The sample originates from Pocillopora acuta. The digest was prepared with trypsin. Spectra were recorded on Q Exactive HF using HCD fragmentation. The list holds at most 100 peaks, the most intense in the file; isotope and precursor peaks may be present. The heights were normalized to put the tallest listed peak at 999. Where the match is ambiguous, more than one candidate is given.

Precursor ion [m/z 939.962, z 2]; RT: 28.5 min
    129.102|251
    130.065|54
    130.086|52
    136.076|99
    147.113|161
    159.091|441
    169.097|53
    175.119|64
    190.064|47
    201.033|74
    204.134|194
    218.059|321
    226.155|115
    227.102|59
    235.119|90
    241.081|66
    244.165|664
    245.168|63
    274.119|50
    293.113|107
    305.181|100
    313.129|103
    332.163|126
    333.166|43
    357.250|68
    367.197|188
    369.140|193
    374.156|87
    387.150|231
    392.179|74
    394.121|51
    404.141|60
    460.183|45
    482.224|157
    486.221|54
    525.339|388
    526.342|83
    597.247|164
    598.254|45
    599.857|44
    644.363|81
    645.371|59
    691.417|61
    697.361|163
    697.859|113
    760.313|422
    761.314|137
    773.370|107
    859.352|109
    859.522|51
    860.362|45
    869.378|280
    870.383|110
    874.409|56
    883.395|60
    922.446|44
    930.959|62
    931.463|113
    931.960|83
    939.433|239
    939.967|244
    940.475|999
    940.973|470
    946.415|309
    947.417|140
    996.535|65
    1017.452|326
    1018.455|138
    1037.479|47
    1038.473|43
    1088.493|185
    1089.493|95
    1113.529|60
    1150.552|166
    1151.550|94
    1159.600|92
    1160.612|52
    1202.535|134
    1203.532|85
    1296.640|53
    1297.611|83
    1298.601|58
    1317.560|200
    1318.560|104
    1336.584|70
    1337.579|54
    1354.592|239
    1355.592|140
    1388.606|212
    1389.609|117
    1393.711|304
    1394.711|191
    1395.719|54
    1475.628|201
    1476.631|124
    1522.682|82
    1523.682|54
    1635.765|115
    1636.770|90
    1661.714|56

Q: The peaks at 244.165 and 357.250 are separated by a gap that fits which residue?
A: The gap is 113.085, which matches leucine or isoleucine (L/I), residue mass 113.084.

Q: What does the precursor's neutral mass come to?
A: The neutral mass is 1877.909 Da, from (m/z − 1.00728) × 2.

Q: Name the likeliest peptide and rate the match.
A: {"EEQVPHYNIEDPALPK": "secure, 99%"}

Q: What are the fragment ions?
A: [(129.10, "y1-H2O"), (130.09, "y1-NH3"), (136.08, "Imm-Y"), (147.11, "y1"), (226.16, "y2-H2O"), (241.08, "b2-H2O"), (244.17, "y2"), (245.17, "y2 isotope"), (357.25, "y3"), (369.14, "b3-H2O"), (387.15, "b3"), (486.22, "b4"), (525.34, "y5"), (526.34, "y5 isotope"), (697.36, "y12^2+"), (697.86, "y12^2+ isotope"), (883.40, "b7"), (930.96, "parent-H2O^2+"), (931.46, "parent-H2O^2+ isotope"), (931.96, "parent-H2O^2+ 2nd isotope"), (939.97, "parent^2+"), (996.54, "y9"), (1159.60, "y10"), (1160.61, "y10 isotope"), (1336.58, "b11-H2O"), (1337.58, "b11-H2O isotope"), (1354.59, "b11"), (1355.59, "b11 isotope"), (1393.71, "y12"), (1394.71, "y12 isotope"), (1395.72, "y12 2nd isotope"), (1522.68, "b13"), (1523.68, "b13 isotope"), (1635.77, "b14"), (1636.77, "b14 isotope")]
Another precursor seems to contribute: GC[+57.0215]WSADNAASVYDDYGK [z=2] - y2 204.13, b2 218.06, y3 367.20, b3 404.14, y4 482.22, y5 597.25, y6 760.31, y8 946.42, y9 1017.45, y10 1088.49, y11 1202.54, y12 1317.56, y14 1475.63, y15 1661.71